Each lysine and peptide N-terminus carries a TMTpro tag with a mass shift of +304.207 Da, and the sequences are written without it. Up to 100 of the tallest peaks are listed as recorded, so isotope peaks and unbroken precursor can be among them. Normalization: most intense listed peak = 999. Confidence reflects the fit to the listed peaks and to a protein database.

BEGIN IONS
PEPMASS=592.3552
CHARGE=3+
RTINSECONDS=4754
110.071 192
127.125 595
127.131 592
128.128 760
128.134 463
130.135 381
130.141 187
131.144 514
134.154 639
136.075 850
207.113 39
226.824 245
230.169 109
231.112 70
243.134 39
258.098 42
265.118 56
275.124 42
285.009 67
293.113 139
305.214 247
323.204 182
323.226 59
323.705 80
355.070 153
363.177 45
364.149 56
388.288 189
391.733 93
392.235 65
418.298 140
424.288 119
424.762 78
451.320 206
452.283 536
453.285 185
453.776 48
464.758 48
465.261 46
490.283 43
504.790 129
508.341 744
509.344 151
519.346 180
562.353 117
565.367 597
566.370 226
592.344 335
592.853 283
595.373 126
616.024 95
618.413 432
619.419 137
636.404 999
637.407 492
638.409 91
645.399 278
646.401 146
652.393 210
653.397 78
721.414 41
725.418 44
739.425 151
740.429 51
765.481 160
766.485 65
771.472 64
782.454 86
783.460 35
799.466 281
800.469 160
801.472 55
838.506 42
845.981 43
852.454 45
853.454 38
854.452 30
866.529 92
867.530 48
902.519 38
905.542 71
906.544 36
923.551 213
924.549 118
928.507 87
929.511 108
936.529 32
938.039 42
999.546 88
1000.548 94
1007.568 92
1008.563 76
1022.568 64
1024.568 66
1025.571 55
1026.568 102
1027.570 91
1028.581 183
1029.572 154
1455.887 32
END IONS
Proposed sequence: ITVFTGLSGSGK
Posterior probability: 0.99
Explained intensity: 44%
Backbone bonds with an ion: 11 of 11
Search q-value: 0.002
Observed mass: 1774.044 Da
Residues the ladder does not order: none
Peak assignments: 128.128: reporter; 508.341: y2; 134.154: reporter; 127.125: reporter; 127.131: reporter; 131.144: reporter; 128.134: reporter; 618.413: b3; 130.135: reporter; 305.214: intact tag; 923.551: b6; 652.393: y4; 451.320: y1; 130.141: reporter; 519.346: b2; 765.481: b4; 509.344: y2 iso1; 739.425: y5; 418.298: b1; 619.419: b3 iso1; 595.373: y3; 924.549: b6 iso1; 866.529: b5; 653.397: y4 iso1; 905.542: b6-H2O; 766.485: b4 iso1; 740.429: y5 iso1; 867.530: b5 iso1; 721.414: y5-H2O; 906.544: b6-H2O iso1

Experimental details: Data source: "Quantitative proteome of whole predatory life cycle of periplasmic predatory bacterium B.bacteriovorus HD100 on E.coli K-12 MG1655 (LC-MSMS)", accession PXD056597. Derived from Bdellovibrio bacteriovorus HD100. The sample: strain: HD100 and K-12 MG1655; material: cell pellet; genotype: wild type; medium: Ca/HEPES buffer. Peptides were generated by digestion with trypsin. The experiment used Orbitrap Fusion Lumos as its mass spectrometer.